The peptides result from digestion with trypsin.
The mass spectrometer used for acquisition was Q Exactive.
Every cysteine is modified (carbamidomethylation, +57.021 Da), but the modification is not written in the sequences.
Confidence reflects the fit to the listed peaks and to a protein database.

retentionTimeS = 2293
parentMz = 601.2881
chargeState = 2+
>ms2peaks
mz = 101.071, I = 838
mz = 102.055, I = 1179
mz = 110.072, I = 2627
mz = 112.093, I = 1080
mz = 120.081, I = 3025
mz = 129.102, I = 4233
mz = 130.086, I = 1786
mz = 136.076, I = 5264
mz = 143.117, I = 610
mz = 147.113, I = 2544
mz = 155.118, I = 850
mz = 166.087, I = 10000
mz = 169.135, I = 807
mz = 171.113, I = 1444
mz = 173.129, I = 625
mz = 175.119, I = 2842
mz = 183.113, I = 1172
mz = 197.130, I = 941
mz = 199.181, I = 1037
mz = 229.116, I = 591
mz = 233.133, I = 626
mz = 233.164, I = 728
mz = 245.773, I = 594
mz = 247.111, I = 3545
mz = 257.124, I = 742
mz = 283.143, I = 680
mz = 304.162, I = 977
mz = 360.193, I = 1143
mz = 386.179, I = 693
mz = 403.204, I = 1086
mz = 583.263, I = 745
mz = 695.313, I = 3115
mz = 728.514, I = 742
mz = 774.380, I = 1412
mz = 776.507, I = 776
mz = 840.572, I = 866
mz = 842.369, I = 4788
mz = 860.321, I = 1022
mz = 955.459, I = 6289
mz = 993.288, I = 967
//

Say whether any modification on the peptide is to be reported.
Yep: oxidation on M2.

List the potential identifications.
1. VM[+15.9949]LFYENNR 99%

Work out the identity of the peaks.
m/z 955.459: y7+
m/z 136.076: Y immonium
m/z 842.369: y6+
m/z 247.111: b2+
m/z 695.313: y5+
m/z 120.081: F immonium
m/z 175.119: y1+
m/z 102.055: E immonium
m/z 183.113: b2-CH4SO+
m/z 360.193: b3+
m/z 403.204: y3+
m/z 386.179: y3-NH3+

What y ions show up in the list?
y1, y3, y5, y6 and y7.

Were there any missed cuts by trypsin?
No site was missed.

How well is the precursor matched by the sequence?
Calculation gives m/z 601.2871, hence an error of +1.6 ppm.

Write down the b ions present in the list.
b2 and b3.